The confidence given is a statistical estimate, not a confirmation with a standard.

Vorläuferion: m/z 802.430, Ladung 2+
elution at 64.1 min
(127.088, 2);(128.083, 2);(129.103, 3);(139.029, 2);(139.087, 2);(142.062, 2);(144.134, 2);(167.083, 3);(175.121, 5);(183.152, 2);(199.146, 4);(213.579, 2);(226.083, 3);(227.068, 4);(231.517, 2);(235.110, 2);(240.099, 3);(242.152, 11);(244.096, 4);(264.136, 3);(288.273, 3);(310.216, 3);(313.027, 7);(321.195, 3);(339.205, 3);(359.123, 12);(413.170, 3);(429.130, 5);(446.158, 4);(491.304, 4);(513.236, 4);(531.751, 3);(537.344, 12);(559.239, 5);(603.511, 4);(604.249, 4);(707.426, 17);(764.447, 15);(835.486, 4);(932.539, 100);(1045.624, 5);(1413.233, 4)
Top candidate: IQDDSLPAGPPPQIR
How sure: 99%
Other contenders: none in contention
Modified residues: none | Formula: C70H114N20O23 | Calculated monoisotopic mass: 1602.8366 Da | Share of listed intensity explained: 65% | Bond coverage: 7 of 14 | From protein: SUZ RNA-binding domain-containing (SZRD1, Q7Z422) | Position in protein: 47-61 | Protein's organism: Homo sapiens | Order not shown by the fragments: I1-Q2, D3-S5, P10-I14
Ions assigned:
  175.121 y1
  242.152 b2
  244.096 internal QD
  339.205 internal PQI
  359.123 internal QDD
  446.158 internal QDDS
  559.239 b5
  707.426 y6
  764.447 y7
  835.486 y8
  932.539 y9
  1045.624 y10

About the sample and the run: Sample from Homo sapiens. Fragmentation was done with HCD.